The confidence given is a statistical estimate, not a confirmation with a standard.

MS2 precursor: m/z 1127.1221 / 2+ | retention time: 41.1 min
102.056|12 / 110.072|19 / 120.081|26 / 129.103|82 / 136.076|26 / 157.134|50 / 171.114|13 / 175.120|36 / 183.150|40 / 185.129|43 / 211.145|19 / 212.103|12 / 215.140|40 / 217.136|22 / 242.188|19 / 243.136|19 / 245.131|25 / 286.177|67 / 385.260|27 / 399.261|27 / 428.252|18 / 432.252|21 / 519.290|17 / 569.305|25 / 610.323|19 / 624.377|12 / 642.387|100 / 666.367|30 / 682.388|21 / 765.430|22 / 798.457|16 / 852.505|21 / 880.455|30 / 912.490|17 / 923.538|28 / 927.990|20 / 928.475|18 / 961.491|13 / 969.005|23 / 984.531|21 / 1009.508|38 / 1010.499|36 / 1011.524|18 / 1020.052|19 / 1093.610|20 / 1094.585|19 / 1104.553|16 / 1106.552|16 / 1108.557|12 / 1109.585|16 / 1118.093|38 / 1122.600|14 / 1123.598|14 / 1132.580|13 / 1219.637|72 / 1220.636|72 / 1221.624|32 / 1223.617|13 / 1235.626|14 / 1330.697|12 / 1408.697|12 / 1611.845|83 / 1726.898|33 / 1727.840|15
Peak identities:
642.387  b6
1611.845  y15
129.103  y1-H2O
286.177  b3
215.140  b2
923.538  y9
399.261  b4
136.076  immonium Y
569.305  y5
969.005  b18++
432.252  y4
682.388  y6
984.531  y18++
852.505  y8
927.990  y17++
110.072  immonium H
1020.052  y19++
428.252  internal ALKD
1330.697  b12
102.056  immonium E
624.377  b6-H2O
Assignment: TLALKDPEEYAVAGLLHDLGK
Assignment confidence: firm, 99%
Molecular formula: C102H165N25O32
Theoretical neutral mass: 2252.2052 Da
Matched intensity: 40%
Bonds covered: 10 of 20
From protein: HD domain protein (DVU_2068, Q72AC9)
Residues: 125-145
Taxon: Nitratidesulfovibrio vulgaris
Measured neutral mass: 2252.230 Da

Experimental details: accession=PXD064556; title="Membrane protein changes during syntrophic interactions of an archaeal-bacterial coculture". The study covers Nitratidesulfovibrio vulgaris str. Hildenborough and Methanococcus maripaludis S2. The protease here was trypsin. Fragment spectra were generated by HCD and measured on Orbitrap Exploris 480.